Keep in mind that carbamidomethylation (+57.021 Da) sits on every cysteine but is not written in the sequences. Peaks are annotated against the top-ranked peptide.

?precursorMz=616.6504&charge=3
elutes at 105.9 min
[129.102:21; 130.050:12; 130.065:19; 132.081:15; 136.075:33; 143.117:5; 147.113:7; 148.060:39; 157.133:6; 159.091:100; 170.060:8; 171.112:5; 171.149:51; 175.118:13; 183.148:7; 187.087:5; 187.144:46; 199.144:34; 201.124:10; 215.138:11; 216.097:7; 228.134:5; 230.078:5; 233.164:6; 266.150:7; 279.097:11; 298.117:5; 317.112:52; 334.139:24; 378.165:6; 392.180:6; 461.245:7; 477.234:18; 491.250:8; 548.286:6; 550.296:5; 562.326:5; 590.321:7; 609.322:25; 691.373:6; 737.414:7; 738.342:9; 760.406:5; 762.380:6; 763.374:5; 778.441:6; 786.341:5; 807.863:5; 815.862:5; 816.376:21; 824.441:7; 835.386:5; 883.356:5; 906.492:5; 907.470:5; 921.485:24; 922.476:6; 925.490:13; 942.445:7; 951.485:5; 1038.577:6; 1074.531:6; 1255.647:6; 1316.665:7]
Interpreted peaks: y1 +E at 148.060, y2 +W at 334.139, y8 at 942.445, b2 +VV at 199.144, b4 +YD at 477.234, b5 +I at 590.321, b6 +T at 691.373, b8 +SK at 906.492, y1-H2O at 130.050, b12-NH3 at 1255.647, a2 at 171.149, a5 at 562.326, int(IT-CO) at 187.144, int(IT) at 215.138, int(PPA) at 266.150, int(YD) at 279.097, int(VYD) at 378.165, int(YDI) at 392.180, int(VYDI) at 491.250, int(PPATIE) at 609.322, Imm-Y at 136.075, Imm-W at 159.091
Ranking:
#1 VVYDITSKPPATIEWE - strong, 90%
Elemental formula: C86H130N18O27
Theoretical neutral mass: 1846.9353 Da
Precursor error: -3.2 ppm
From protein: GMP synthase [glutamine-hydrolyzing] (guaA, A0ABN3Z535)
Position in protein: 498-513
Taxon: Bacillus atrophaeus
Precursor neutral mass: 1846.929 Da

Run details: The sample derives from Bacillus atrophaeus ATCC 9372. Sample conditions: strain: ATCC 9372; material: spores; extract: SDS-PAGE single band, trypsin digest. The peptides result from digestion with trypsin. The peptides were measured on Q Exactive HF.